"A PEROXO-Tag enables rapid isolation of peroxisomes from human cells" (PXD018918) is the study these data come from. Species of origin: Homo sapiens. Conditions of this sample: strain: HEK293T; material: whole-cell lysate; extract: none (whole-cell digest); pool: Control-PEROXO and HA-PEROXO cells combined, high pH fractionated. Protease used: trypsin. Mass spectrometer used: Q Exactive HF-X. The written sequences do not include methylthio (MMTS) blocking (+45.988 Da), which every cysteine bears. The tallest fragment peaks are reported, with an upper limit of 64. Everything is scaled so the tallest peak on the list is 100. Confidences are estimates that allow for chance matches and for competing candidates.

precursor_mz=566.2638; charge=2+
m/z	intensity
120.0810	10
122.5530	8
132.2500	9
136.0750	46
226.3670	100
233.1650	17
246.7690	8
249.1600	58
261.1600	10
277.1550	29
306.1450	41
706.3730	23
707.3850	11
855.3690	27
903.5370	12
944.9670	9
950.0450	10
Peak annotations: y6 (706.3730), y7 (855.3690), b2 (277.1550), a2 (249.1600), F immonium (120.0810), Y immonium (136.0750)
ID: LYCPVEFSK (confidence 90%)
PTMs: only the fixed ones; Monoisotopic mass: 1130.5140 Da; Cleavages seen: 2 of 8; Source protein: Spermine synthase (SMS, P52788); Residues: 335-343; Organism: Homo sapiens; Precursor neutral mass: 1130.513 Da; Residues whose order the peaks leave open: L1-Y2, P4-K9